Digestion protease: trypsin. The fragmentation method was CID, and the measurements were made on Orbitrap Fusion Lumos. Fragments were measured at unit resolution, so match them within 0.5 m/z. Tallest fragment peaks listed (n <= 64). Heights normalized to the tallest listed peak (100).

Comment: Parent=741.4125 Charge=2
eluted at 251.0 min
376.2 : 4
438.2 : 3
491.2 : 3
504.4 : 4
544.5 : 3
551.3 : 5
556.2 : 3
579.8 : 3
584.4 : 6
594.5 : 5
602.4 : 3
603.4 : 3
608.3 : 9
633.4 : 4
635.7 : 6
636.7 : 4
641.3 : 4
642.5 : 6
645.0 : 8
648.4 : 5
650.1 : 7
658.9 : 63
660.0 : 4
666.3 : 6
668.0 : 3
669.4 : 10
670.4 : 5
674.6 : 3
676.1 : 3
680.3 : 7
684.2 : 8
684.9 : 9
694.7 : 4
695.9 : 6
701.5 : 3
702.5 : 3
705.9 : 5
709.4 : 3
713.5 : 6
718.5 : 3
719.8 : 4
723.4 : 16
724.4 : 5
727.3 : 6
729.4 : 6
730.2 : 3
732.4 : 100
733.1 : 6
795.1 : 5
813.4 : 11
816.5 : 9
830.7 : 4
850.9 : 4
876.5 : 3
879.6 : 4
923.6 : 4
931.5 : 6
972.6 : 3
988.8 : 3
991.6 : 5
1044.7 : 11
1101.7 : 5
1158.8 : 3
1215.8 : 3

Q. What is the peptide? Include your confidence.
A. [TMT6plex]-NVLIFDLGGGTF - high

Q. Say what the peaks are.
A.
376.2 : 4 ?
438.2 : 3 y5
491.2 : 3 ?
504.4 : 4 ?
544.5 : 3 ?
551.3 : 5 y6
556.2 : 3 ?
579.8 : 3 ?
584.4 : 6 ?
594.5 : 5 ?
602.4 : 3 ?
603.4 : 3 ?
608.3 : 9 ?
633.4 : 4 ?
635.7 : 6 ?
636.7 : 4 ?
641.3 : 4 ?
642.5 : 6 ?
645.0 : 8 ?
648.4 : 5 y7-H2O
650.1 : 7 ?
658.9 : 63 ?
660.0 : 4 ?
666.3 : 6 y7
668.0 : 3 ?
669.4 : 10 b4
670.4 : 5 b4+i
674.6 : 3 ?
676.1 : 3 ?
680.3 : 7 ?
684.2 : 8 ?
684.9 : 9 ?
694.7 : 4 ?
695.9 : 6 ?
701.5 : 3 ?
702.5 : 3 ?
705.9 : 5 ?
709.4 : 3 ?
713.5 : 6 ?
718.5 : 3 ?
719.8 : 4 ?
723.4 : 16 ?
724.4 : 5 ?
727.3 : 6 ?
729.4 : 6 ?
730.2 : 3 ?
732.4 : 100 precursor-H2O²⁺
733.1 : 6 ?
795.1 : 5 ?
813.4 : 11 y8
816.5 : 9 b5
830.7 : 4 ?
850.9 : 4 ?
876.5 : 3 ?
879.6 : 4 ?
923.6 : 4 ?
931.5 : 6 b6
972.6 : 3 ?
988.8 : 3 ?
991.6 : 5 ?
1044.7 : 11 b7
1101.7 : 5 b8
1158.8 : 3 b9
1215.8 : 3 b10

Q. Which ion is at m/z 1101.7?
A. The ion observed at m/z 1101.7 is b8. It represents the first 8 residues (NVLIFDLG), charge 1+.

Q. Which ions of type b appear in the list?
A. b4, b5, b6, b7, b8, b9 and b10.

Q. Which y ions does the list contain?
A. y5, y6, y7 and y8.

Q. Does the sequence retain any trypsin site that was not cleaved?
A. The peptide contains none.